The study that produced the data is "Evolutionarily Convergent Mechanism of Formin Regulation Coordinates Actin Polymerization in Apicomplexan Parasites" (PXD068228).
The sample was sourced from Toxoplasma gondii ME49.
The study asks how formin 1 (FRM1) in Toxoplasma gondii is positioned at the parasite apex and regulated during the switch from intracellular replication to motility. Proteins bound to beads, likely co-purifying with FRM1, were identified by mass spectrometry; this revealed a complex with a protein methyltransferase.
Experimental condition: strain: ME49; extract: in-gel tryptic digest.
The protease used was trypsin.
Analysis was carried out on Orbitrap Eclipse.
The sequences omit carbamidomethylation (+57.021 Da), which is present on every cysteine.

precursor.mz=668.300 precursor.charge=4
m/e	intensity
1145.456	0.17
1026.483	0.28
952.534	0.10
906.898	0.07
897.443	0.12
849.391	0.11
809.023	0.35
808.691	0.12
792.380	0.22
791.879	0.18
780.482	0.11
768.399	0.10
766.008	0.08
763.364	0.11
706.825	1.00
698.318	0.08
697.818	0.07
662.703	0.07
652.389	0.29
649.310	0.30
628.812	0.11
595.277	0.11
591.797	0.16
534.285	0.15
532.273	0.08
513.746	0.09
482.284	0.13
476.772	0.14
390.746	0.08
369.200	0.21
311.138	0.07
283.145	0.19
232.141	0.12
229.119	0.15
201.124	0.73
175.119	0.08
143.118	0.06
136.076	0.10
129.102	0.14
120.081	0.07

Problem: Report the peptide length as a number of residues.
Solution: 24 residues.

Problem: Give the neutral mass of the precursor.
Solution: 2669.171 Da. Working: subtract the proton mass 1.00728 from the m/z, then multiply by 4.

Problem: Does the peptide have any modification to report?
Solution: None.

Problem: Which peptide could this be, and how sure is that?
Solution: DLQEKDEDDGLDDDDGDKGLIHGR
Estimated probability: 0.99
Other candidates: none

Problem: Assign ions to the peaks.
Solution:
175.119 y1
201.124 a2
229.119 b2
232.141 y2
369.200 y3
390.746 y7(2+)
476.772 y9(2+)
482.284 y4
534.285 y10(2+)
591.797 y11(2+)
649.310 y12(2+)
652.389 y6
697.818 y13-H2O(2+)
698.318 y13-H2O(2+) M+1
706.825 y13(2+)
763.364 y14(2+)
780.482 y7
791.879 y15(2+)
792.380 y15(2+) M+1
849.391 y16(2+)
906.898 y17(2+)
952.534 y9
1145.456 b10

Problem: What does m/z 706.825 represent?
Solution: The ion y13(2+) gives the peak at m/z 706.825; it corresponds to the last 13 residues (DDDDGDKGLIHGR), charge 2+.

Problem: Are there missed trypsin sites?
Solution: 2 missed, following K5 and K18.